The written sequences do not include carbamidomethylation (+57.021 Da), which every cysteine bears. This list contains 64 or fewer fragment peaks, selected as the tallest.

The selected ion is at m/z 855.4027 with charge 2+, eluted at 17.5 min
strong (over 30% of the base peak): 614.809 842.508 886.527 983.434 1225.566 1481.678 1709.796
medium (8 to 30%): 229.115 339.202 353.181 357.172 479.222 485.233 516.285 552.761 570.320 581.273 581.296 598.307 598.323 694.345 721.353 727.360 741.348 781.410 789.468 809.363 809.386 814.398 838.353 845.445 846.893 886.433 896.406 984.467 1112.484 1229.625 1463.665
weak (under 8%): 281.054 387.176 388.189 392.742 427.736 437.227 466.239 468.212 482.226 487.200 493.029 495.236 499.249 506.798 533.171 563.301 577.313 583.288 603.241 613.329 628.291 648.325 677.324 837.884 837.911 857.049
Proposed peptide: VQ[Deamidated]QQLESSDLDQYR
Est. probability: 98%
Alternative assignments: none close
Modifications: deamidation on Q2; Calculated monoisotopic mass: 1708.7904 Da; Explained intensity: 53%; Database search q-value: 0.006; Organism: Escherichia coli; Precursor neutral mass: 1708.791 Da; Residues the ladder does not order: V1-Q2, Q12-R14
Fragment assignments: 466.24 [y(3)] | 581.27 [y(4)] | 694.35 [y(5)] | 809.39 [y(6)] | 896.41 [y(7)] | 983.43 [y(8)] | 1112.48 [y(9)] | 1225.57 [y(10)] | 677.32 [y(11)++] | 1481.68 [y(12)] | 741.35 [y(12)++] | 229.12 [b(2)] | 357.17 [b(3)] | 485.23 [b(4)] | 598.32 [b(5)] | 727.36 [b(6)] | 814.40 [b(7)] | 1463.67 [y(12)-H2O] | 468.21 [b(4)-NH3] | 581.30 [b(5)-NH3] | 570.32 [a(5)] | 846.89 [p-NH3++] | 1709.80 [p] | 499.25 [int(Q[Deamidated]QQL)]

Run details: The sample was taken from Escherichia coli. The study asks how the conserved isoaspartate in ribosomal protein uS11 is installed, showing that YbeY in bacteria, mitochondria and plastids and Fap7 in eukaryotes and archaea catalyse it. This dataset holds a single bottom-up proteomics run of an Escherichia coli protein sample used to examine uS11 deamidation and isoaspartylation. Sample details: dose: 100 ng injected. The digest was prepared with trypsin. Acquired on timsTOF Pro 2.